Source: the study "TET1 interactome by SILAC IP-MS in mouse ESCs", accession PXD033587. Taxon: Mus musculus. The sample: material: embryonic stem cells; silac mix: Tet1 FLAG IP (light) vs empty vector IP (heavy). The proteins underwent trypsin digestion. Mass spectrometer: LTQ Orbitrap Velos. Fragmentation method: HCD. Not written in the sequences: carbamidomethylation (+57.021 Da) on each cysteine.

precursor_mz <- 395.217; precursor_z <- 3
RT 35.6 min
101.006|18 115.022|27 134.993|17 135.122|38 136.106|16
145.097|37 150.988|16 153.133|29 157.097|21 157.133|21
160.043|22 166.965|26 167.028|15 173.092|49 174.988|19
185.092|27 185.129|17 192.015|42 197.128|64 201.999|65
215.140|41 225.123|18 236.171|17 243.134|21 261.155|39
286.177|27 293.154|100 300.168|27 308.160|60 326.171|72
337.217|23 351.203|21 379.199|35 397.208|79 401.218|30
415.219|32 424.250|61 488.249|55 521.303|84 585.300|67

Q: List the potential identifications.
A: EITALAPSTM[Oxidation]K[Label:13C(6)] 99%

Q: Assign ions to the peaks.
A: {"y5++": 293.15, "y5-CH4SO+": 521.30, "b4-H2O+": 397.21, "b3-H2O+": 326.17, "y5+": 585.30, "y4-CH4SO+": 424.25, "y4+": 488.25, "a2+": 215.14, "y5-CH4SO++": 261.16, "y1-H2O+": 135.12, "b4+": 415.22, "y3+": 401.22, "y1+": 153.13, "internal ITA": 286.18, "y2+": 300.17, "y3-CH4SO+": 337.22, "b2+": 243.13, "b2-H2O+": 225.12, "y2-CH4SO+": 236.17, "y1-NH3+": 136.11}